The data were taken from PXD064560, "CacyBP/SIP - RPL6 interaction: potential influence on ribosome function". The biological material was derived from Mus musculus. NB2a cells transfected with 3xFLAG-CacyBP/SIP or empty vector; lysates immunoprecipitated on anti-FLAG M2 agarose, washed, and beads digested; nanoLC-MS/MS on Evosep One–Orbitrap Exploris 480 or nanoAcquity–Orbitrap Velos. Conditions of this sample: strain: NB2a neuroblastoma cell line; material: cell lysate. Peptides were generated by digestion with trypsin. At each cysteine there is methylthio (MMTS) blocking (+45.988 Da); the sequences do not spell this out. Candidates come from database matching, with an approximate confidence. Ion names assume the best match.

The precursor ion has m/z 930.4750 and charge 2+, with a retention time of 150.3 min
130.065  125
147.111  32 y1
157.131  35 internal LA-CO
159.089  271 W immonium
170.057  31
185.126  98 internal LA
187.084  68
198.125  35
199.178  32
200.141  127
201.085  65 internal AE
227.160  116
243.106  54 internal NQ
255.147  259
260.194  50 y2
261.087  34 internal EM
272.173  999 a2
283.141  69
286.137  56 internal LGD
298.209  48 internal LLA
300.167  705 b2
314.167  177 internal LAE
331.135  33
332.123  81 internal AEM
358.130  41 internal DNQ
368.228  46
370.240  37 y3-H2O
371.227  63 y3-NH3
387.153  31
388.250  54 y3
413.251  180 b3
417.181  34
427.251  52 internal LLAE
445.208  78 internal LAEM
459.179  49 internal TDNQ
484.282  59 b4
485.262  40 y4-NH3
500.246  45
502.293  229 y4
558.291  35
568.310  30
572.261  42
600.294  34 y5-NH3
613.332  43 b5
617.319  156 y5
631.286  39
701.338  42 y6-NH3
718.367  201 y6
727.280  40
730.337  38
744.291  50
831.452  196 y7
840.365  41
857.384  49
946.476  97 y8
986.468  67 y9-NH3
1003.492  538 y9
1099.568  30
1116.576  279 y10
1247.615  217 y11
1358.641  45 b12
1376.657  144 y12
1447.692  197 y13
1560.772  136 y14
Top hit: WLLAEMLGDLTDNQLK (0.99)
Elemental formula: C83H134N20O26S
Calculated mass: 1858.9499 Da
Mass error: -7.8 ppm
Explained intensity: 81%
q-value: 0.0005
Source protein: Eukaryotic translation initiation factor 3 subunit K (Eif3k, Q9DBZ5)
Organism: Mus musculus
Observed mass: 1858.935 Da
Order taken from the database: W1-L2